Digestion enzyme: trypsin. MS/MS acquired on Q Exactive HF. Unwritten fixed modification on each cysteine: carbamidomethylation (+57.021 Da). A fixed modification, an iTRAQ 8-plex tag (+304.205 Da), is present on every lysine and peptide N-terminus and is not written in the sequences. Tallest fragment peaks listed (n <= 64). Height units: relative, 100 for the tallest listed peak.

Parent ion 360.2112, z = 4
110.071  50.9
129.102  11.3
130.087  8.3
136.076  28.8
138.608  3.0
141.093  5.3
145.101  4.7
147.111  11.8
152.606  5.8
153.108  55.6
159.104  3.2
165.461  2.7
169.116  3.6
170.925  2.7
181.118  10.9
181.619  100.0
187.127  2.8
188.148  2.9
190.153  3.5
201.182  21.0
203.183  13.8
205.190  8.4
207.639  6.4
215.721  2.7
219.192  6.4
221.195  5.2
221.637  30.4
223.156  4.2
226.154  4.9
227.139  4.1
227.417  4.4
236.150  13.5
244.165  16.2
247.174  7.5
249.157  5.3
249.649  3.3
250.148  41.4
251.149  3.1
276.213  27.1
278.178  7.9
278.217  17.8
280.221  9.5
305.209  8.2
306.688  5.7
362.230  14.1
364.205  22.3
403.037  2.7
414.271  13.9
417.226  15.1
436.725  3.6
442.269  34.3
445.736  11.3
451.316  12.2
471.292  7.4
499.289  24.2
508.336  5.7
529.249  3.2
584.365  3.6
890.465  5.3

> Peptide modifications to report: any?
No reportable modification.

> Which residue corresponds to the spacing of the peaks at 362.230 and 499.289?
The residue matching the gap of 137.059 is histidine (H), residue mass 137.059.

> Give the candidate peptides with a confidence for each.
GHLDYPK (firm, 99%)

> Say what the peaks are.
{"y1": 451.316, "b1": 362.230, "b2": 499.289, "b2(2+)": 250.148, "b3(2+)": 306.688, "b4(2+)": 364.205, "b5": 890.465, "b5(2+)": 445.736, "b5-H2O(2+)": 436.725, "a2": 471.292, "immonium H": 110.071, "immonium Y": 136.076, "intact tag": 305.209}

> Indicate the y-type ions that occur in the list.
y1.

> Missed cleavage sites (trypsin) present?
No, none.

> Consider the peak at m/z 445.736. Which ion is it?
The identity of the m/z 445.736 peak is b5(2+): the first 5 residues (GHLDY), charge 2+.